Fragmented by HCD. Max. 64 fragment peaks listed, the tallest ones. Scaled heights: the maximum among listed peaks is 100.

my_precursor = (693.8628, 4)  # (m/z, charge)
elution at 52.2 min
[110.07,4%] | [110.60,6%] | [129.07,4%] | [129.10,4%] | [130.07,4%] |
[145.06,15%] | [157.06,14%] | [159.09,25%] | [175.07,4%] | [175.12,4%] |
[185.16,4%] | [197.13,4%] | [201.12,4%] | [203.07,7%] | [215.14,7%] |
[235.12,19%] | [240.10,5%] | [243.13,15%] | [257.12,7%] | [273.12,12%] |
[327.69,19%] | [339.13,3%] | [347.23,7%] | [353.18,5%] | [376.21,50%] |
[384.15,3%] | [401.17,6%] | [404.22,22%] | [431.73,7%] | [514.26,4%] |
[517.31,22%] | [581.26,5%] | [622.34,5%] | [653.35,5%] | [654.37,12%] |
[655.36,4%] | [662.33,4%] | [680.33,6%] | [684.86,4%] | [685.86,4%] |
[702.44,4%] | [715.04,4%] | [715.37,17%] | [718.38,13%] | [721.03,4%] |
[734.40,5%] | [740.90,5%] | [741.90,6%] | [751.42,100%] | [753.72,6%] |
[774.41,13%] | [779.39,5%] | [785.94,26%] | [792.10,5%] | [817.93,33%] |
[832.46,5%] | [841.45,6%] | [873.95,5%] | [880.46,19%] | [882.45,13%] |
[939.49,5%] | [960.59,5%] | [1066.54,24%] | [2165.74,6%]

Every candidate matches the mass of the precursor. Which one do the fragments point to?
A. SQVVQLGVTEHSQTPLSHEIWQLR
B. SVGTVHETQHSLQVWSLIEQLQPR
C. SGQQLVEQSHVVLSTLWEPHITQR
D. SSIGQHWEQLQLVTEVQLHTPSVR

Answer: C, SGQQLVEQSHVVLSTLWEPHITQR. b and y ions with a match: 1 for A, 2 for B, 15 for C and 2 for D.

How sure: almost certain
Annotated peaks: y_1 175.12; y_3 404.22; y_4 517.31; y_5 654.37; y_5++ 327.69; y_6 751.42; y_6++ 376.21; y_7 880.46; y_8 1066.54; y_12++ 740.90; y_19+++ 753.72; b_2 145.06; b_3 273.12; b_4 401.17; b_5 514.26; y_6-NH3 734.40; y_7-H2O++ 431.73; b_4-NH3 384.15; internal TL-H2O 197.13; internal LS 201.12; internal TL 215.14; internal PH 235.12; internal QQ 257.12; immonium H 110.07; immonium W 159.09